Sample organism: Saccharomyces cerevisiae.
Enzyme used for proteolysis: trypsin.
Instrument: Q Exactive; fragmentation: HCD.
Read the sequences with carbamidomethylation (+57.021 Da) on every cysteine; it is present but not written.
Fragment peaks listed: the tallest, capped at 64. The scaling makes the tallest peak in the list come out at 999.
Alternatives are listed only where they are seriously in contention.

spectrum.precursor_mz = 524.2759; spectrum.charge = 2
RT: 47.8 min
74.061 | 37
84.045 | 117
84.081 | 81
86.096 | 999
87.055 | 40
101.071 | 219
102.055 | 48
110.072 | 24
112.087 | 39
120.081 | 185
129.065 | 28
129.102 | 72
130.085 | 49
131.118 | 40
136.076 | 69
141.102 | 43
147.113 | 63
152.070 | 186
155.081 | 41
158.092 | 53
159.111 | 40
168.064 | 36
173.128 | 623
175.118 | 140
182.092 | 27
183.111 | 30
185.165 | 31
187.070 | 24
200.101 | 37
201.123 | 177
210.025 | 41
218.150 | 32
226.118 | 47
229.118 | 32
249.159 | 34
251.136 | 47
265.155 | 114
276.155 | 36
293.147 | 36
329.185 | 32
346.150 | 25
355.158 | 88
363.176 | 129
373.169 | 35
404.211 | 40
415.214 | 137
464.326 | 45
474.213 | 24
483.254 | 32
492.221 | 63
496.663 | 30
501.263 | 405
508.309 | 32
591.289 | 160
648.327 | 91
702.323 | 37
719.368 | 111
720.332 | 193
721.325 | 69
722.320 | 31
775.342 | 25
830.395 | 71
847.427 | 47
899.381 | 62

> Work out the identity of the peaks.
147.113 y1 +K
276.155 y2 +E
404.211 y4 +GA
501.263 y5 +P
251.136 y5++
648.327 y6 +F
719.368 y7 +A
847.427 y8 +Q
201.123 b2 +SL
329.185 b3 +Q
129.102 y1-H2O
130.085 y1-NH3
483.254 y5-H2O
830.395 y8-NH3
415.214 y8-H2O++
183.111 b2-H2O
173.128 a2
129.065 GA internal
155.081 PG internal
200.101 QA internal
226.118 PGA internal
355.158 PGAE internal
84.045 imm. E-H2O
84.081 imm. K-NH3
86.096 imm. L/I
101.071 imm. Q
102.055 imm. E
120.081 imm. F

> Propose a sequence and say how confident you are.
- SLQAFPGAEK, probability 0.99

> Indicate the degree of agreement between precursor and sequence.
The error is -2.3 ppm, given a calculated m/z of 524.2771.